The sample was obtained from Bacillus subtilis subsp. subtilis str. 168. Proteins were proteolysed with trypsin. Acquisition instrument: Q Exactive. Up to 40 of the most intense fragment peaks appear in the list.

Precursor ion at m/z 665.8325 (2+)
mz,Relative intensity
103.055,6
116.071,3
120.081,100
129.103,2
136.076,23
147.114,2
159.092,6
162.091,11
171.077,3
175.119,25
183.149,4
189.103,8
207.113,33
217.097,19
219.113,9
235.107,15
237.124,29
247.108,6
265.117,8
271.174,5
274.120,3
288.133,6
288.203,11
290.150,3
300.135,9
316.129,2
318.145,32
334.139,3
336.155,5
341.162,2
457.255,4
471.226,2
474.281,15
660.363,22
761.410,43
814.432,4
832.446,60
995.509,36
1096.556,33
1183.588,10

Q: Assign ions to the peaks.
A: 120.081 (imm F); 832.446 (y6); 761.410 (y5); 995.509 (y7); 1096.556 (y8); 207.113 (a2); 318.145 (b3-H2O); 237.124 (internal-TY-CO); 175.119 (y1); 136.076 (imm Y); 660.363 (y4); 217.097 (b2-H2O); 474.281 (y3); 235.107 (b2); 288.203 (y2); 1183.588 (y9); 265.117 (internal-TY); 247.108 (internal-TY-H2O); 159.092 (imm W); 288.133 (internal-TW); 336.155 (b3); 271.174 (y2-NH3); 814.432 (y6-H2O); 457.255 (y3-NH3)

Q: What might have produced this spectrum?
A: {"FSTYATWWIR": "99%"}

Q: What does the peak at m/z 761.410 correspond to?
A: The peak at m/z 761.410 belongs to y5, i.e. the last 5 residues (TWWIR), charge 1+.

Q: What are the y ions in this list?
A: y1, y2, y3, y4, y5, y6, y7, y8 and y9.

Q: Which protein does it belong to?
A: RNA polymerase sigma factor SigA (sigA, P06224), residues 186 to 195.

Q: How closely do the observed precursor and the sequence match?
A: -0.1 ppm, based on a calculated m/z of 665.8326.